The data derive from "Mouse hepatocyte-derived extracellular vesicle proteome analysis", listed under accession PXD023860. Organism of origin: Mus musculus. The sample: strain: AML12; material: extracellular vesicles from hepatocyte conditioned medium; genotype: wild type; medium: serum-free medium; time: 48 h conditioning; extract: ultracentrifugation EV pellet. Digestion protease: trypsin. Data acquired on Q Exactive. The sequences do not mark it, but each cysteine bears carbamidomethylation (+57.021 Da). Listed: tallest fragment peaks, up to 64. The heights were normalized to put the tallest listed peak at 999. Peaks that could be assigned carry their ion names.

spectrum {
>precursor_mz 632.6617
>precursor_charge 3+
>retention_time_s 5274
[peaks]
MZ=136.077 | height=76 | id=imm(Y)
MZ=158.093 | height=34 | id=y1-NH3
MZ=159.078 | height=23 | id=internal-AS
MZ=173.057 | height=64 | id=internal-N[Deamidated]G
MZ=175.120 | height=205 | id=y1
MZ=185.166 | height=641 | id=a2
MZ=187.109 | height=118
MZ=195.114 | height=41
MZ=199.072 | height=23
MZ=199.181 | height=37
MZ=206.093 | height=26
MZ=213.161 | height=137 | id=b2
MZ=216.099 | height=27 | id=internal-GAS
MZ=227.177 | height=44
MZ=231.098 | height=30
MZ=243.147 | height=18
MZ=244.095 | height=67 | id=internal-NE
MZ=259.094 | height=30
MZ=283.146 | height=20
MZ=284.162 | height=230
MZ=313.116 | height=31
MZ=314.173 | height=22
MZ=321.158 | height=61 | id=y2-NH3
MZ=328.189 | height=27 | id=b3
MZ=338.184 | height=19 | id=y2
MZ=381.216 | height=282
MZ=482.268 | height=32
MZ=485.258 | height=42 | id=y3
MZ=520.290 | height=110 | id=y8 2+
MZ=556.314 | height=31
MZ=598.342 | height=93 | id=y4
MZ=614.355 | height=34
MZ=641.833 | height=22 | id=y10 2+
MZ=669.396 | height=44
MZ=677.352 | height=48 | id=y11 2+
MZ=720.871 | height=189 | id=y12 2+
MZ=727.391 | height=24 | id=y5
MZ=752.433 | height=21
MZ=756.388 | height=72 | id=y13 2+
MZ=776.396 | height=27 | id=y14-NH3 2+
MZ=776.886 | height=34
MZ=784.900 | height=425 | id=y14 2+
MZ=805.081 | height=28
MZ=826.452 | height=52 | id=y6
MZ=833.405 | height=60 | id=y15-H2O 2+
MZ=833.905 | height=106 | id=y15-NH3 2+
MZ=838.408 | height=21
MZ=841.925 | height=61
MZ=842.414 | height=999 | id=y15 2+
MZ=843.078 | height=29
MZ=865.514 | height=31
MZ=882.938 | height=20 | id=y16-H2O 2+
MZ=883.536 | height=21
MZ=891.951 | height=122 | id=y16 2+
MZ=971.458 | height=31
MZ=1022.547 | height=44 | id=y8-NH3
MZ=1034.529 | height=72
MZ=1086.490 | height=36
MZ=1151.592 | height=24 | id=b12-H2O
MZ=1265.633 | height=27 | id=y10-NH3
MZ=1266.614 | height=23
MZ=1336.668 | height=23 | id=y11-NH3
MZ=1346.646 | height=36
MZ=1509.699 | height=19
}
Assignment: LVN[Deamidated]GASANEGRVEIFYR, 0.99
Modified residues: deamidation on N3; Calculated monoisotopic mass: 1894.9537 Da; Protein match: Galectin-3-binding protein (Lgals3bp, Q07797); Taxon: Mus musculus; Neutral mass: 1894.963 Da; Residues whose order the peaks leave open: N8-E9, G10-R11